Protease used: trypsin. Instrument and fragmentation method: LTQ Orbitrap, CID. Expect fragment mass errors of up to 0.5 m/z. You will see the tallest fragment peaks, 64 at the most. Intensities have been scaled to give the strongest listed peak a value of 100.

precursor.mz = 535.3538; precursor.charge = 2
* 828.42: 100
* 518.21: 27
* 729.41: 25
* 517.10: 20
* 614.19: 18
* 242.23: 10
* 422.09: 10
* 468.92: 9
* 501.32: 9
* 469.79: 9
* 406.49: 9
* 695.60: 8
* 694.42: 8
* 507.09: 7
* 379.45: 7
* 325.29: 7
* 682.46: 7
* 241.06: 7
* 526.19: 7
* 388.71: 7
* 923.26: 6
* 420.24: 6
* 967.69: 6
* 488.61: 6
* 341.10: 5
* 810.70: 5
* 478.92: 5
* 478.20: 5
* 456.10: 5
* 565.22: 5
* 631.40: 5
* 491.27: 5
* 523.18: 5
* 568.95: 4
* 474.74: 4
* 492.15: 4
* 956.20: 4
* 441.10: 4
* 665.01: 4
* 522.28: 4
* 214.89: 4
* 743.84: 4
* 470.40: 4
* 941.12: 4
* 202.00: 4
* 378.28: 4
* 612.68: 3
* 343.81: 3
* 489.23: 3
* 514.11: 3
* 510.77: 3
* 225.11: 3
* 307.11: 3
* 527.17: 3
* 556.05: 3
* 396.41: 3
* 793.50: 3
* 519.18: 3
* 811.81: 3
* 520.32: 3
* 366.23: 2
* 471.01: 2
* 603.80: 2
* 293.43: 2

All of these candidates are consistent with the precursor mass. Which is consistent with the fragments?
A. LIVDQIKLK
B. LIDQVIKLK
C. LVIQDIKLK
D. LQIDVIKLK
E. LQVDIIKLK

Final answer: E, LQVDIIKLK. Tally of matched b and y ions: 10 for A, 10 for B, 8 for C, 11 for D and 14 for E.

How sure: almost certain
Matched peaks: 225.11 b2-NH3, 242.23 b2, 341.10 b3, 456.10 b4, 501.32 y4, 614.19 y5, 682.46 b6, 729.41 y6, 793.50 b7-NH3, 828.42 y7